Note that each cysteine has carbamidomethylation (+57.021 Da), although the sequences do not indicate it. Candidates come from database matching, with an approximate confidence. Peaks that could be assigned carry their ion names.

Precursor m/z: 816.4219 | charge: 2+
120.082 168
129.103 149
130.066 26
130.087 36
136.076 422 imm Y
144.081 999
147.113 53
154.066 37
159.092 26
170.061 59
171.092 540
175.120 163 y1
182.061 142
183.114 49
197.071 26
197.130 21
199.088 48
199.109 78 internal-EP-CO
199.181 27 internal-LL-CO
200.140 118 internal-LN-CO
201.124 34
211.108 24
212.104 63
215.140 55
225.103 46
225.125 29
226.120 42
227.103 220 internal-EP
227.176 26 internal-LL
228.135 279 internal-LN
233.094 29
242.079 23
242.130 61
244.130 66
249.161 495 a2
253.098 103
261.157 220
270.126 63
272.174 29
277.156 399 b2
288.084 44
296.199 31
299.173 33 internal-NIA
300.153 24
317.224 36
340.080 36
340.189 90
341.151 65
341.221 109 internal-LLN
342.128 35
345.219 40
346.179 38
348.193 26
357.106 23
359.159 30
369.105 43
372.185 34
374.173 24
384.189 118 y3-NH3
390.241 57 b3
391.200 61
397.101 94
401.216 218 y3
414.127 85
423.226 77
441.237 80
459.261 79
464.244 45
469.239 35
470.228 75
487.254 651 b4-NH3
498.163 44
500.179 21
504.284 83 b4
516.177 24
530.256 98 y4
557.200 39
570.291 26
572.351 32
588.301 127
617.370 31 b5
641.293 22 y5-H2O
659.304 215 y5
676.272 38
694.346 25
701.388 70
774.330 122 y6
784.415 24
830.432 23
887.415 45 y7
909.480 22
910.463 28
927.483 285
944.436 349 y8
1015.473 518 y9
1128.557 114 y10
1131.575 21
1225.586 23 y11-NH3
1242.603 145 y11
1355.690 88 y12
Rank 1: YLLNIAGIDEEPER (confidence 0.99)
Modified residues: none | Precursor error: +5.5 ppm | Share of listed intensity explained: 50% | Bond coverage: 11 of 13 | Order not fixed by the main ion series: Y1-L2, P12-E13

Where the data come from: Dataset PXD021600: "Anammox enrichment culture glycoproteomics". Organisms in this study: Candidatus Kuenenia stuttgartensis and Candidatus Brocadia sapporoensis. Sample conditions: material: enrichment culture biomass. For digestion, trypsin was used. Spectra were recorded on Q Exactive using HCD fragmentation.